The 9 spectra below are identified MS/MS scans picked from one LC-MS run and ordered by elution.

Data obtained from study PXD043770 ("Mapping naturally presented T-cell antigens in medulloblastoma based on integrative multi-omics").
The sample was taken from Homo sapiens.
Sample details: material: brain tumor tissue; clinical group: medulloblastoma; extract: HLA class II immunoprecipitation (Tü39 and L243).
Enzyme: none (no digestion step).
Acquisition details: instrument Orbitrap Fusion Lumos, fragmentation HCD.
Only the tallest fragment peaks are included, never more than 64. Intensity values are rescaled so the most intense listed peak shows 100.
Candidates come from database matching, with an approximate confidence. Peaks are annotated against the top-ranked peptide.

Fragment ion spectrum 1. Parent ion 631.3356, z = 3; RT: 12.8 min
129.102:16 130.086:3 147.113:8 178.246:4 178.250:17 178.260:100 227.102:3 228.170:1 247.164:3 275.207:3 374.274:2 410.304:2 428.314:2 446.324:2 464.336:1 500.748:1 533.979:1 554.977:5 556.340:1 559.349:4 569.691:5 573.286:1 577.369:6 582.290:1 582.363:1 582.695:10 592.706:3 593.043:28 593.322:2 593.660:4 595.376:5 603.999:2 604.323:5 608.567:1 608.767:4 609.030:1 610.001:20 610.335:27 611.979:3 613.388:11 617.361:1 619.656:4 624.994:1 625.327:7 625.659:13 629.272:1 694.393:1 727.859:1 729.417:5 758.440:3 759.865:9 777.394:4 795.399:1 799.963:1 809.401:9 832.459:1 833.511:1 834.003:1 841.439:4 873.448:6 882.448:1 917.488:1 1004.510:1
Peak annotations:
  147.113 y1
  275.207 y2
  374.274 y3
  729.417 y6
  917.488 y8
  1004.510 y9
  694.393 y12(2+)
  758.440 y13(2+)
  554.977 y14(3+)
  593.322 y15(3+)
  582.290 b10(2+)
  759.865 b13(2+)
  809.401 b14(2+)
  873.448 b15(2+)
  129.102 y1-18
  130.086 y1-17
  573.286 b10-18(2+)
  610.001 parent-64(3+)
  625.327 parent-18(3+)
  625.659 parent-17(3+)
  610.335 parent-64(3+) M+1
Sequences that fit:
1) NDM[Oxidation]KVRKSSTPEEVKK 99%
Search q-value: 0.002
Order not shown by the fragments: V5-K7, S9-T10, P11-E13

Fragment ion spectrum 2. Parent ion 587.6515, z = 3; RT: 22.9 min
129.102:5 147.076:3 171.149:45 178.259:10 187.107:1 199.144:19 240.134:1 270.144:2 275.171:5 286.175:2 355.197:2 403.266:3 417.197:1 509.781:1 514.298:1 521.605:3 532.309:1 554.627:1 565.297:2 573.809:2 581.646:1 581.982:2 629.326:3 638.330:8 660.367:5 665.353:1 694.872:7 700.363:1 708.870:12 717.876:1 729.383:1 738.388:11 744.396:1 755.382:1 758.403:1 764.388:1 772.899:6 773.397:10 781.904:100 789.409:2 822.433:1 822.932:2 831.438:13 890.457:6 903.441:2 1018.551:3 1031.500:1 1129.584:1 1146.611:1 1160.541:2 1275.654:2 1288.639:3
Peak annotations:
  147.076 y1
  275.171 y2
  403.266 y3
  532.309 y4
  660.367 y6
  789.409 y7
  890.457 y8
  1018.551 y9
  509.781 y9(2+)
  1146.611 y10
  573.809 y10(2+)
  1275.654 y11
  638.330 y11(2+)
  694.872 y12(2+)
  738.388 y13(2+)
  781.904 y14(2+)
  521.605 y14(3+)
  831.438 y15(2+)
  554.627 y15(3+)
  199.144 b2
  286.175 b3
  514.298 y4-18
  1129.584 y10-17
  565.297 y10-17(2+)
  629.326 y11-18(2+)
  729.383 y13-18(2+)
  772.899 y14-18(2+)
  773.397 y14-17(2+)
  822.433 y15-18(2+)
  822.932 y15-17(2+)
  355.197 b4-18
  171.149 a2
  581.646 parent-18(3+)
  187.107 int. VS
  417.197 int. SSIE
  581.982 parent-18(3+) M+1
Sequences that fit:
1) VVSSIEQKTEGAEKKQ 99%
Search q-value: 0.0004
Order not shown by the fragments: G11-A12

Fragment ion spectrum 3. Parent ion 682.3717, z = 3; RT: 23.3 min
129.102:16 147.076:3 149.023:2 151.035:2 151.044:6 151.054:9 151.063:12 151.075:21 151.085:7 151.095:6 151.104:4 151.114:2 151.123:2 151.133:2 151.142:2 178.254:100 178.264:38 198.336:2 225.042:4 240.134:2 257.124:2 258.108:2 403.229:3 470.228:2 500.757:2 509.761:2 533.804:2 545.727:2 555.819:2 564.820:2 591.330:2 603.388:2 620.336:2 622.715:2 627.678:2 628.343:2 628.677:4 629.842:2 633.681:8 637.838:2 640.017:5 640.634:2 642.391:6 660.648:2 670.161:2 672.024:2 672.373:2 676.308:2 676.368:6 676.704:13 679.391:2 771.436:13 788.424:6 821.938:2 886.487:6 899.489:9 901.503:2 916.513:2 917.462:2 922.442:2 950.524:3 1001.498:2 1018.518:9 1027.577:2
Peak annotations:
  147.076 y1
  403.229 y3
  788.424 y7
  917.462 y8
  1018.518 y9
  509.761 y9(2+)
  637.838 y11(2+)
  642.391 b6
  771.436 b7
  899.489 b8
  1027.577 b9
  564.820 b10(2+)
  821.938 b15(2+)
  257.124 y2-18
  258.108 y2-17
  500.757 y9-18(2+)
  555.819 b10-18(2+)
  620.336 b11-18(2+)
  676.368 parent-18(3+)
  676.704 parent-18(3+) M+1
Sequences that fit:
1) RVVSSIEQKTEGAEKKQQ 90%
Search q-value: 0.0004
Order not shown by the fragments: R1-I6, G12-K15, K16-Q17

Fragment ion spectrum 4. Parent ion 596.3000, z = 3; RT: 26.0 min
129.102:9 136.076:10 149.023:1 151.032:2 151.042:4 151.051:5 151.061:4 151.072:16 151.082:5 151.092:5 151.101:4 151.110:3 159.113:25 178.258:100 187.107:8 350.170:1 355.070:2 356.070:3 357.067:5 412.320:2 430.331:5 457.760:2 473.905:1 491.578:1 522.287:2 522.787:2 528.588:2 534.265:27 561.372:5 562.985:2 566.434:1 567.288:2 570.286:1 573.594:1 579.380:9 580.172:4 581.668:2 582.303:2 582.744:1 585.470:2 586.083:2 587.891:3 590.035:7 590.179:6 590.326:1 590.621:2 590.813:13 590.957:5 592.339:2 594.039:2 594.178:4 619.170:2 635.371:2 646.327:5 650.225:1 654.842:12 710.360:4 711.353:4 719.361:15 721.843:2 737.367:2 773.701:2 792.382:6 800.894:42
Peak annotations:
  457.760 y8(2+)
  522.287 y9(2+)
  590.813 y10(2+)
  654.842 y11(2+)
  719.361 y12(2+)
  800.894 y13(2+)
  534.265 y13(3+)
  567.288 y14(3+)
  187.107 b2
  350.170 b3
  582.303 y10-17(2+)
  646.327 y11-17(2+)
  710.360 y12-18(2+)
  792.382 y13-17(2+)
  159.113 a2
  590.621 parent-17(3+)
  136.076 immonium Y
  522.787 y9(2+) M+1
Sequences that fit:
1) SVYEQHESTPLRGRQ 90%
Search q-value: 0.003
Order not shown by the fragments: S8-Q15

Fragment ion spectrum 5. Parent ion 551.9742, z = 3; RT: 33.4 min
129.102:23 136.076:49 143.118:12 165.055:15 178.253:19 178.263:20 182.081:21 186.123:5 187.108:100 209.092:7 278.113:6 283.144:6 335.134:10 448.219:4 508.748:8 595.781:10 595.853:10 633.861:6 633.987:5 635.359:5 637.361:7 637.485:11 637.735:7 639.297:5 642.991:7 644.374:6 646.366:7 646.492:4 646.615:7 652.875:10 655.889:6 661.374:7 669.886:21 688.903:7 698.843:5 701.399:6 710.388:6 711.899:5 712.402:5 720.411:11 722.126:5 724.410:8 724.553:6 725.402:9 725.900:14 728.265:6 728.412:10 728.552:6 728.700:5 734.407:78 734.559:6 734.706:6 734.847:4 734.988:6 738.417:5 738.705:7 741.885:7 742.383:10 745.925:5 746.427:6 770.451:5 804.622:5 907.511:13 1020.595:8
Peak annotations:
  187.108 y2
  688.903 y13(2+)
  745.925 y14(2+)
  278.113 b2
  335.134 b3
  448.219 b4
  669.886 b12(2+)
  734.407 b13(2+)
  661.374 b12-17(2+)
  725.402 b13-18(2+)
  725.900 b13-17(2+)
  136.076 immonium Y
  746.427 y14(2+) M+1
Sequences that fit:
1) YNGLIHRKTVGVEPA 90%
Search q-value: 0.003
Order not shown by the fragments: I5-V12, P14-A15

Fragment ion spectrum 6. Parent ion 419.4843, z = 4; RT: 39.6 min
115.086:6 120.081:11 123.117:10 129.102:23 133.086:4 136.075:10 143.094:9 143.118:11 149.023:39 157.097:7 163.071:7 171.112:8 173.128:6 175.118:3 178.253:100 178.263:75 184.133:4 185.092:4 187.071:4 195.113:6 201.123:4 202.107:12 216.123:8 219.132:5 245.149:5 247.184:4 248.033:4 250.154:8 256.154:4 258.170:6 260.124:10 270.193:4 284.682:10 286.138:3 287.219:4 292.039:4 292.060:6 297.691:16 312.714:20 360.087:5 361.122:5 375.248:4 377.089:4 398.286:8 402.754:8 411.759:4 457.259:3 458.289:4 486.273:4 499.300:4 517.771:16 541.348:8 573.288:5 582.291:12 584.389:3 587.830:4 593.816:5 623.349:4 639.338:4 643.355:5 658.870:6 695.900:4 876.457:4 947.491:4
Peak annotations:
  163.071 y2
  260.124 y3
  517.771 y9(2+)
  171.112 b2
  286.138 b3
  587.830 b10(2+)
  143.118 a2
  136.075 immonium Y
Sequences that fit:
1) VADAKRYIEKIQPSG 90%
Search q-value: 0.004
Order not shown by the fragments: V1-A2, A4-R6, Y7-K10, I11-Q12, S14-G15

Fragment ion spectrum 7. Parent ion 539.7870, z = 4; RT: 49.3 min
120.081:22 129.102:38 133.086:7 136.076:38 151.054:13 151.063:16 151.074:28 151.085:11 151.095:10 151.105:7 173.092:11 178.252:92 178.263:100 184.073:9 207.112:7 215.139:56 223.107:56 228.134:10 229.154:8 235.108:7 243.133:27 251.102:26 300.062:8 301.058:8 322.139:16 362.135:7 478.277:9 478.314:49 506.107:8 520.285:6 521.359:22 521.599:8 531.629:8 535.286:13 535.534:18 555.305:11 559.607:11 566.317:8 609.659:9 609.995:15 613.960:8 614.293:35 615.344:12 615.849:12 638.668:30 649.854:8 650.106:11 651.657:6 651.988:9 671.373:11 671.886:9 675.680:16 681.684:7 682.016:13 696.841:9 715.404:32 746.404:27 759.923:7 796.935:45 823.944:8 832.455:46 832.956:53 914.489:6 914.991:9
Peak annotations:
  746.404 y7
  615.344 y11(2+)
  671.886 y12(2+)
  715.404 y13(2+)
  796.935 y14(2+)
  531.629 y14(3+)
  832.455 y15(2+)
  555.305 y15(3+)
  609.659 y16(3+)
  638.668 y17(3+)
  681.684 y18(3+)
  243.133 b2
  671.373 y6-18
  823.944 y15-17(2+)
  215.139 a2
  535.286 parent-18(4+)
  535.534 parent-17(4+)
  322.139 int. SYA
  136.076 immonium Y
  609.995 y16(3+) M+1
  615.849 y11(2+) M+1
  682.016 y18(3+) M+1
  832.956 y15(2+) M+1
Sequences that fit:
1) LESYAYSLKNQIGDKEKLG 99%
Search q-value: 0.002
Order not shown by the fragments: K9-I12, G13-G19

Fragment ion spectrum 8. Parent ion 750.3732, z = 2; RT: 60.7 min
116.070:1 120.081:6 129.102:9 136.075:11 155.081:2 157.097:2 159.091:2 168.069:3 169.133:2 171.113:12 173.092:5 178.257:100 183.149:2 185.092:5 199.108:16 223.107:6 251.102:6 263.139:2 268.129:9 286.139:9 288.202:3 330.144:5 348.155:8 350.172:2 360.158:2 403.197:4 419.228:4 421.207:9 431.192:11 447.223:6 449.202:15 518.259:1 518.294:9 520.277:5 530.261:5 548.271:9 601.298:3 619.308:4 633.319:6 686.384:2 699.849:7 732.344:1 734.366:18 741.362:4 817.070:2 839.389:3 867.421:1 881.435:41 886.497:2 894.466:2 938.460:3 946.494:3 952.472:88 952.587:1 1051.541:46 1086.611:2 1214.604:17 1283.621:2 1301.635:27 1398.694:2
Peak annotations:
  288.202 y2
  518.294 y4
  633.319 y5
  734.366 y6
  881.435 y7
  952.472 y8
  1051.541 y9
  1214.604 y10
  1301.635 y11
  1398.694 y12
  699.849 y12(2+)
  199.108 b2
  286.139 b3
  449.202 b4
  548.271 b5
  619.308 b6
  867.421 b8
  1283.621 y11-18
  268.129 b3-18
  431.192 b4-18
  530.261 b5-18
  601.298 b6-18
  171.113 a2
  421.207 a4
  520.277 a5
  741.362 parent-18(2+)
  157.097 int. PS-28
  185.092 int. PS
  223.107 int. SY-28
  251.102 int. SY
  263.139 int. YV
  330.144 int. PSY-18
  348.155 int. PSY
  350.172 int. SYV
  419.228 int. VAFT
  447.223 int. PSYV
  518.259 int. PSYVA
  120.081 immonium F
  136.075 immonium Y
Sequences that fit:
1) TPSYVAFTDTERL 99%
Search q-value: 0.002
Order not shown by the fragments: T10-E11, R12-L13

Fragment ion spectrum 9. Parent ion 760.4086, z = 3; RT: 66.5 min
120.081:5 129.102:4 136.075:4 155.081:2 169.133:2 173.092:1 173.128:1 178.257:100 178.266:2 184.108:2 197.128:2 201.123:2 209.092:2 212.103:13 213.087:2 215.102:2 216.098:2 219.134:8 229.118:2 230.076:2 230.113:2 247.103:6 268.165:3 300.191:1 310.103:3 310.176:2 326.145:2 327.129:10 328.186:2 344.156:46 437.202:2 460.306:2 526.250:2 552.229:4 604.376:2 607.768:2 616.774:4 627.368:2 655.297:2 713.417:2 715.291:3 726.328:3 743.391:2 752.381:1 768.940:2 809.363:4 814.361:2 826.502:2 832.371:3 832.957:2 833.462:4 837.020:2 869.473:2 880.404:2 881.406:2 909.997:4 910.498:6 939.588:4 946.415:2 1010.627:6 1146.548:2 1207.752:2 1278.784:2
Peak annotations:
  247.103 y2
  344.156 y3
  215.102 b2
  328.186 b3
  713.417 b6
  826.502 b7
  939.588 b8
  1010.627 b9
  832.957 b15(2+)
  230.076 y2-17
  326.145 y3-18
  327.129 y3-17
  310.176 b3-18
  909.997 b17-18(2+)
  300.191 a3
  268.165 int. APV
  526.250 int. PVAEE
  833.462 b15(2+) M+1
  910.498 b17-18(2+) M+1
Sequences that fit:
1) [Acetyl]-ATLKEKLIAPVAEEEATVPNN 90%
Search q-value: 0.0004
Order not shown by the fragments: A1-T2, K4-K6, P10-E15, A16-V18